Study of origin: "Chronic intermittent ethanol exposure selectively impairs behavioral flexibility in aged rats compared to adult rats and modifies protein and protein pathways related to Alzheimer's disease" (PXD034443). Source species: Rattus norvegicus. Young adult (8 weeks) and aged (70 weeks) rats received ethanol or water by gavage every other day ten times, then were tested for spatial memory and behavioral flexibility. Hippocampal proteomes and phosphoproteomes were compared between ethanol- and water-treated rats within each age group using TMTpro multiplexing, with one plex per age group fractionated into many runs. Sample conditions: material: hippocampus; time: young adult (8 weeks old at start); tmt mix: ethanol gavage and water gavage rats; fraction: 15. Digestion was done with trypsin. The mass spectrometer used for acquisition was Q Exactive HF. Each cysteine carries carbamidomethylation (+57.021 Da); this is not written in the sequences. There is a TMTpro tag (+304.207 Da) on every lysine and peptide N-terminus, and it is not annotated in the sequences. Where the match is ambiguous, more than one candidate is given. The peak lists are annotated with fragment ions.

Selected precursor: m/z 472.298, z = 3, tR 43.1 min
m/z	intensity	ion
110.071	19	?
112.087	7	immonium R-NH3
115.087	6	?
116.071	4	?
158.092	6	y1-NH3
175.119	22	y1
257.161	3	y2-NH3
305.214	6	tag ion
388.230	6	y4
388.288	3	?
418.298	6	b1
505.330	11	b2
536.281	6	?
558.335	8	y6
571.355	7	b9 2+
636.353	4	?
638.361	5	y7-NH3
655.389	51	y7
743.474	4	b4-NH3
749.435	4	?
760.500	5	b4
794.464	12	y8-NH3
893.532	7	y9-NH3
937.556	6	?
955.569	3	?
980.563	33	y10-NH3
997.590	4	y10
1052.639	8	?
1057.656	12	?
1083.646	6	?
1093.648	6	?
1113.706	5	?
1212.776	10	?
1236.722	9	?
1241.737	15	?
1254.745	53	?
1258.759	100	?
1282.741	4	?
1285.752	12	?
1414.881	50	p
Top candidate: LSVRPGIGGVR
Assignment confidence: very strong
Modified residues: only the fixed ones; Formula: C56[13C]7H112N18[15N]2O16; Calculated mass: 1413.8741 Da; Share of listed intensity explained: 46%; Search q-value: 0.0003; Source protein: Polymerase delta-interacting protein 3 (Poldip3, A6HT84); Protein's organism: Rattus norvegicus; Neutral mass: 1413.872 Da; Order not fixed by the main ion series: V3-R4, G6-I7